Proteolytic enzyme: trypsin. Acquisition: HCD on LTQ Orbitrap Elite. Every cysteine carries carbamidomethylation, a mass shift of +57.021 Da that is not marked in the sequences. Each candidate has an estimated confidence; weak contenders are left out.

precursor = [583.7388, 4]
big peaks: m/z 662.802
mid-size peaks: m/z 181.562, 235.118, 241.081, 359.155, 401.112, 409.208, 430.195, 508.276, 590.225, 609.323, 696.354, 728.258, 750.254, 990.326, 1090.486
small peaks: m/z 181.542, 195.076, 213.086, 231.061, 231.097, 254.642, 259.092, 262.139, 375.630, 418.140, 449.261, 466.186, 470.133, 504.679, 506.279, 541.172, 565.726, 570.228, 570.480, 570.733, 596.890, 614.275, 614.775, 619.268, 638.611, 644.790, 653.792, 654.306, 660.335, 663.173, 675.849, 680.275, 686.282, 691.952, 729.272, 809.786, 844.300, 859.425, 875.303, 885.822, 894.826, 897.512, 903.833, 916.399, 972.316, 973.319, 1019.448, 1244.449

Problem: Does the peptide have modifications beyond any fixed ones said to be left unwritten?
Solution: None.

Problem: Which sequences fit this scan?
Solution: EECCAKDDPHACYSTVFDK
Confidence: 99%

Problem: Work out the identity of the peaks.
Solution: [(262.139, "y2"), (409.208, "y3"), (508.276, "y4"), (254.642, "y4++"), (609.323, "y5"), (696.354, "y6"), (859.425, "y7"), (1019.448, "y8"), (1090.486, "y9"), (614.275, "y10++"), (662.802, "y11++"), (638.611, "y16+++"), (691.952, "y17+++"), (259.092, "b2"), (729.272, "b18+++"), (653.792, "y11-H2O++"), (241.081, "b2-H2O"), (401.112, "b3-H2O"), (875.303, "b7-H2O"), (990.326, "b8-H2O"), (728.258, "b12-H2O++"), (809.786, "b13-H2O++"), (903.833, "b15-H2O++"), (231.097, "a2"), (213.086, "int DP"), (231.061, "int DD"), (235.118, "int PH"), (359.155, "int KDD"), (430.195, "int AKDD"), (466.186, "int PHAC"), (614.775, "y10++ M+1")]